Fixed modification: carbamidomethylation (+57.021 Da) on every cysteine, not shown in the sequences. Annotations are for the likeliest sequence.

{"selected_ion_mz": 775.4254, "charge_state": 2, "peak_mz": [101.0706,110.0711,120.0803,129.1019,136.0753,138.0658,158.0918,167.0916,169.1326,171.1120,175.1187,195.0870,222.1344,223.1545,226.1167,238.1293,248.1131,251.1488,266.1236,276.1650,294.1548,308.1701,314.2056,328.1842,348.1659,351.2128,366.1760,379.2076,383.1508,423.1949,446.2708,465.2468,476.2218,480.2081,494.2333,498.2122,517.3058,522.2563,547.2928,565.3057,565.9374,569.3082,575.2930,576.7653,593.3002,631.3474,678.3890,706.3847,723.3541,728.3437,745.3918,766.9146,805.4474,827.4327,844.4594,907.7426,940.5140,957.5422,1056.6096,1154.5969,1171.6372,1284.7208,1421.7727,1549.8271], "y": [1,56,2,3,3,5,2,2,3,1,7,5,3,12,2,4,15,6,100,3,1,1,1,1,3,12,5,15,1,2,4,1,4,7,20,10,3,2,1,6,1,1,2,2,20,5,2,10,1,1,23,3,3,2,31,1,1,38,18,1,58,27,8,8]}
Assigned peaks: y1 +R (175.1187), y2 +T (276.1650), y4 +GI (446.2708), y5 +A (517.3058), y6 +N (631.3474), y7 +N (745.3918), y8 +V (844.4594), y9 +L (957.5422), y10 +V (1056.6096), y11 +D (1171.6372), y12 +I (1284.7208), y13 +H (1421.7727), b3 +AGH (266.1236), b4 +I (379.2076), b5 +D (494.2333), b6 +V (593.3002), b7 +L (706.3847), b8 +V (805.4474), y1-NH3 (158.0918), y8-NH3 (827.4327), y9-NH3 (940.5140), b3-H2O (248.1131), b5-H2O (476.2218), b6-H2O (575.2930), a2 (101.0706), a3 (238.1293), a4 (351.2128), a6 (565.3057), a7 (678.3890), p-NH3^2+ (766.9146), p (1549.8271), int. GH-CO (167.0916), int. GI (171.1120), int. GH (195.0870), int. HI-CO (223.1545), int. HI (251.1488), int. GHI (308.1701), int. IDV (328.1842), int. HID (366.1760), int. GHID (423.1949), int. HIDV (465.2468), Imm-H (110.0711)
Likeliest peptide: AGHIDVLVNNAGITR, very strong
PTMs: none
Theoretical neutral mass: 1548.8372 Da
Cleavages seen: 12 of 14
Neutral mass: 1548.836 Da

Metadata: The proteins had been digested by trypsin. The measurements were made on Q Exactive. The peak lists were processed by MaxQuant, which moves fragments of known charge to their 1+ m/z.